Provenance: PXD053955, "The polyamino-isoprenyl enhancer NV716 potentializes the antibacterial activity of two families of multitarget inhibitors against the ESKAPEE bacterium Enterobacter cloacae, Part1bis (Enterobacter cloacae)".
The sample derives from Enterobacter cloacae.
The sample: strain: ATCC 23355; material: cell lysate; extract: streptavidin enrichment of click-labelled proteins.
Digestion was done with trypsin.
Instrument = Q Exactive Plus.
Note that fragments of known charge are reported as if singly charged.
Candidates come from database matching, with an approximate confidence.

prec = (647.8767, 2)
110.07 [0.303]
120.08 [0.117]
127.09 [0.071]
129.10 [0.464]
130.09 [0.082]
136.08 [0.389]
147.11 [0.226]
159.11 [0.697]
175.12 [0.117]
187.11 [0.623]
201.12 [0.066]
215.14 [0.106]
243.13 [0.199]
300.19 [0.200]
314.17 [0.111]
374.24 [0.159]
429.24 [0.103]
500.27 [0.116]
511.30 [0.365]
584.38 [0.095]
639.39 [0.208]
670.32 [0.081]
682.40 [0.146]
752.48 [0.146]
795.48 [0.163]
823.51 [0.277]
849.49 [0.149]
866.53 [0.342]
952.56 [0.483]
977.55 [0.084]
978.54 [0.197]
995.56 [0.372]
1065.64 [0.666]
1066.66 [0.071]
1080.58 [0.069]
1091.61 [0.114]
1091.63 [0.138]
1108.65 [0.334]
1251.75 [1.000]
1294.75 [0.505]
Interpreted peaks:
159.11: a_2
187.11: b_2
1294.75: prec
129.10: y_1-H2O
995.56: y_9
511.30: y_5
866.53: y_8
1108.65: y_10
110.07: imm. H
147.11: y_1
300.19: b_3
243.13: internal-IE
978.54: b_9
795.48: y_7
374.24: y_4
849.49: y_8-NH3
682.40: y_6
1091.63: y_10-NH3
500.27: b_5
314.17: internal-IEA
215.14: internal-IE-CO
429.24: b_4
977.55: y_9-H2O
130.09: y_1-NH3
Candidate peptides:
* SVIEALK(+43.01)HGGLK (confidence 85%)
Chemical formula: C57H99N17O17
Intensity explained: 61%
Measured neutral mass: 1293.739 Da
Order not fixed by the main ion series: S1-V2, G10-L11